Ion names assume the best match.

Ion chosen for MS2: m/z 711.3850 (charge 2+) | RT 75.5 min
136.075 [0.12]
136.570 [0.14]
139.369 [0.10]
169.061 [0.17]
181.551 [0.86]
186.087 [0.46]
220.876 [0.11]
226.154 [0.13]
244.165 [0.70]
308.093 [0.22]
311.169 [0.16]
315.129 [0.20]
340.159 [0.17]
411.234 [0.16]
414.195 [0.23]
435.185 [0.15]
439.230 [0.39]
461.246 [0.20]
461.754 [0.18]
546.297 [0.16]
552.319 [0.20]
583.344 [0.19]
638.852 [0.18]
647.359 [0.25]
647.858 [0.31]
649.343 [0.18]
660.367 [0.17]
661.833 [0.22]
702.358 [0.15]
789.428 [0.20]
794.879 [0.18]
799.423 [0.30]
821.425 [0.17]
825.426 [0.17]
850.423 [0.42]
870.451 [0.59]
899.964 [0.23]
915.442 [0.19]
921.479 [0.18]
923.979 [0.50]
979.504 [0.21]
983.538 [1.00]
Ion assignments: 226.15 y2-H2O; 244.17 y2; 311.17 internal-PNV; 340.16 b3; 411.23 a4; 439.23 b4; 552.32 b5; 583.34 y5; 638.85 y12-NH3++; 647.36 y12++; 647.86 y12++ isotope; 799.42 y7; 821.43 b8-H2O; 870.45 y8; 983.54 y9
Match: [Carbamidomethyl]-APNVLASEPEIPK
ID confidence: strong, 90%
Chemical formula: C63H104N16O21 | Error: -0.5 ppm | Backbone bonds with an ion: 7 of 12 | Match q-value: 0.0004

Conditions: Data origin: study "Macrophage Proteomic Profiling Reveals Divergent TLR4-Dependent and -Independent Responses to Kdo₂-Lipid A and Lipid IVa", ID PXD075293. Species sampled: Mus musculus. Proteins were proteolysed with trypsin. Instrument: LTQ Orbitrap Elite, HCD.